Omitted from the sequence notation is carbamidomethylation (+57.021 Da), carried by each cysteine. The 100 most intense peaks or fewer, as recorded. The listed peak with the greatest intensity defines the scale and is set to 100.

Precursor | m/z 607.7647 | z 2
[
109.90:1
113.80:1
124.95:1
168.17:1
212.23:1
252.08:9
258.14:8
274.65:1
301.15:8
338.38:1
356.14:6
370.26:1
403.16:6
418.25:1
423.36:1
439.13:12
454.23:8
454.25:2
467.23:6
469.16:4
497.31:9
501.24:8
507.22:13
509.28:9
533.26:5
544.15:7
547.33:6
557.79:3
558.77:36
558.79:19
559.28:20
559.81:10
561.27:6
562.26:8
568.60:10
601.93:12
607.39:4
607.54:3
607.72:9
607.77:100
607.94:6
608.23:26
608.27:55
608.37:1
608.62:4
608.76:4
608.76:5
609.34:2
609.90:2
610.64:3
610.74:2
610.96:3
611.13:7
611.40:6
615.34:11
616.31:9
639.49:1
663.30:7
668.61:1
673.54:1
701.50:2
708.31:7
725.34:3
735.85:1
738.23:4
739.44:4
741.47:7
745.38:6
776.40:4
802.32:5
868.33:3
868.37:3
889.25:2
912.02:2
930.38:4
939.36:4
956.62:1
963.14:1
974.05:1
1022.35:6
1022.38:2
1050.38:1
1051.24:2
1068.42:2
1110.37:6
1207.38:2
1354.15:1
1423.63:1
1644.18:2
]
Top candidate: RDS(+79.97)IGVCAEK [almost certain, 98%]
Calculated monoisotopic mass: 1213.5162 Da; Error: -1.1 ppm; Matched intensity: 41%; Bonds covered: 5 of 9; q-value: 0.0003; Protein match: Cytokine receptor-like factor 3 (CRLF3, Q8IUI8); Species: Homo sapiens; Neutral mass: 1213.515 Da
Matched peaks: 607.77 p^2+; 608.27 p^2+ isotope; 558.77 p-H3PO4^2+; 559.28 p-H3PO4^2+ isotope; 507.22 y4; 439.13 b3; 708.31 b6; 939.36 b8; 776.40 y7; 868.33 b7; 454.25 b4-H3PO4; 1068.42 b9

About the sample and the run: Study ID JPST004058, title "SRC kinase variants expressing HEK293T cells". Material from Homo sapiens was analysed. The sample: strain: HEK293T; material: cell lysate; extract: TiO2 phosphopeptide enrichment. Proteins were proteolysed with trypsin.